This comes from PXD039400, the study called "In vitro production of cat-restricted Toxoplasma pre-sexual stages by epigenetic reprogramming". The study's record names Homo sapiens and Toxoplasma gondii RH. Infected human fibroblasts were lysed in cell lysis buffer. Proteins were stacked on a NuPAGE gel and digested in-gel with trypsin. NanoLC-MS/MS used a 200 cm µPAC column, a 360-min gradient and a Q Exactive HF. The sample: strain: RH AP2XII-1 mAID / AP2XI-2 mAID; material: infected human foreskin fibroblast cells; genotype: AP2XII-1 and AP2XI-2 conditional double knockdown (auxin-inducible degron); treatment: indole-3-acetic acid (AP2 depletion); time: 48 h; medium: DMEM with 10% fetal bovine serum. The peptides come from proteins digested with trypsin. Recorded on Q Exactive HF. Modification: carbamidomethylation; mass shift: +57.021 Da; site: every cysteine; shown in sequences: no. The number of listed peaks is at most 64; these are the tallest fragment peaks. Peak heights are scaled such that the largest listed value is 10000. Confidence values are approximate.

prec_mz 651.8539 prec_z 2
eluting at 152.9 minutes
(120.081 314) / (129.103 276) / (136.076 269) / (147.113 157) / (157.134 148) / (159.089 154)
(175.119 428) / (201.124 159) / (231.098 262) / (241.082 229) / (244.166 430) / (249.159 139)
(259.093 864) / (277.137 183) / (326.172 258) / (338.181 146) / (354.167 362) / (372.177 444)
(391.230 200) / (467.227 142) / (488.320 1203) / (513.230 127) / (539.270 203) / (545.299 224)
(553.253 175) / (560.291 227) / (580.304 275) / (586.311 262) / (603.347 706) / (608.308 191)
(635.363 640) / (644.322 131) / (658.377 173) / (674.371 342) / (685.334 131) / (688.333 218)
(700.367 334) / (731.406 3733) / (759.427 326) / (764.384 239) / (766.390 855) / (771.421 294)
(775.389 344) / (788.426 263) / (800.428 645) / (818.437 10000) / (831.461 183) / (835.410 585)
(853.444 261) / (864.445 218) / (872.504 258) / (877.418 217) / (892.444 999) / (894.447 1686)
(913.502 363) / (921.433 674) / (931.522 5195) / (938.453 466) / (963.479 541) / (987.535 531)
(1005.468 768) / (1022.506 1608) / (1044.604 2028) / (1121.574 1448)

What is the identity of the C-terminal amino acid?
R (arginine).

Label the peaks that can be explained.
mz,ion
175.119,y1
201.124,int. LS
231.098,a2
241.082,b2-H2O
259.093,b2
354.167,b3-H2O
372.177,b3
488.320,y4
603.347,y5
731.406,y7
800.428,y8-H2O
818.437,y8
931.522,y9
1044.604,y10

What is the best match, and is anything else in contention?
EELLSGADSLLR [very high]